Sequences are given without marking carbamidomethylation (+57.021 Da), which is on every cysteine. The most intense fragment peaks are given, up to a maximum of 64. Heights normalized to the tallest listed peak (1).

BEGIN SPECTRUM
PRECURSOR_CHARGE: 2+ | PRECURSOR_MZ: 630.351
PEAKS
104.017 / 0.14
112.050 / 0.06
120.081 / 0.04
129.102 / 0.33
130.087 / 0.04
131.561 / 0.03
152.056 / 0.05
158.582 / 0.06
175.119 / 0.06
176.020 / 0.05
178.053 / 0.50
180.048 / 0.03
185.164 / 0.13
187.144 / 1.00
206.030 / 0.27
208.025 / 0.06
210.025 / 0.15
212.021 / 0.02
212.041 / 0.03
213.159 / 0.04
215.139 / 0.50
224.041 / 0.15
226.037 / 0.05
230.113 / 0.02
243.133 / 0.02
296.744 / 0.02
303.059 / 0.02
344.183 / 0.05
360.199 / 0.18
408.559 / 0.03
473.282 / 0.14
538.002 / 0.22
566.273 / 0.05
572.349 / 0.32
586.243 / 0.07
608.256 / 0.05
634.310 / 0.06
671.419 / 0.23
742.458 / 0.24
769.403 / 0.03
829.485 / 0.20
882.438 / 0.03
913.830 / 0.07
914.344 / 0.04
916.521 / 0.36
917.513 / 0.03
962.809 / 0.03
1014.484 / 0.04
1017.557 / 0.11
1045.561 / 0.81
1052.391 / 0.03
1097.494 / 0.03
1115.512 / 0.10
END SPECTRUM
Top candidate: TLESSAVVIGQR (99%)
Formula: C53H94N16O19
Calculated mass: 1258.6881 Da
Explained intensity: 58%
Bond coverage: 9 of 11
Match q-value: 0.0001
Protein match: Putative lipopolysaccharide biosynthesis O-acetyl transferase WbbJ (wbbJ, P37750)
Order not shown by the fragments: T1-L2, G10-Q11
Assigned peaks:
mz,ion
175.119,y1
185.164,int(VI-CO)
187.144,a2
213.159,int(VI)
215.139,b2
243.133,int(LE)
344.183,b3
360.199,y3
473.282,y4
572.349,y5
671.419,y6
742.458,y7
769.403,b8-H2O
829.485,y8
916.521,y9
1045.561,y10

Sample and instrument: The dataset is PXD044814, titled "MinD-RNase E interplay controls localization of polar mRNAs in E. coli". The sample material stems from Escherichia coli. The digesting enzyme was trypsin. MS instrument: Q Exactive Plus. The peak lists were processed by MaxQuant, which moves fragments of known charge to their 1+ m/z.